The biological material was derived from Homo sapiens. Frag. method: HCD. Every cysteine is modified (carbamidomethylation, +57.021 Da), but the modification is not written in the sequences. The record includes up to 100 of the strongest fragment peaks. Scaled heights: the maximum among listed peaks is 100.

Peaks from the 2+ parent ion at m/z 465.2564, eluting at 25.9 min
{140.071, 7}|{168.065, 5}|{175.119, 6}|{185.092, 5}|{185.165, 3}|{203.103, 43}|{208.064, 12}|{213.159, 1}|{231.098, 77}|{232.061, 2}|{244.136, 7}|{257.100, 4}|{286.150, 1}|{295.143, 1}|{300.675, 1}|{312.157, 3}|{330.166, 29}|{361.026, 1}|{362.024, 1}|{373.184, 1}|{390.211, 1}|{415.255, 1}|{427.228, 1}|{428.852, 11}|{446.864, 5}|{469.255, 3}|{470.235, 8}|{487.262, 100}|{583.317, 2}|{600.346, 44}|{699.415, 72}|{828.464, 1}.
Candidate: TEVLPSQR
How sure: 99%
Alternatives: n/a
Modifications: none; Chemical formula: C39H68N12O14; Error: +0.5 ppm; Bonds covered: 6 of 7; Stretches of unproven order: S6-Q7
Fragment assignments: {"y1": 175.12, "internal PS": 185.09, "internal VL-28": 185.17, "a2": 203.10, "internal VL": 213.16, "b2": 231.10, "y4(2+)": 244.14, "y2-17": 286.15, "y5(2+)": 300.68, "b3-18": 312.16, "b3": 330.17, "y3-17": 373.18, "y3": 390.21, "y4-18": 469.26, "y4-17": 470.24, "y4": 487.26, "y5-17": 583.32, "y5": 600.35, "y6": 699.42, "y7": 828.46}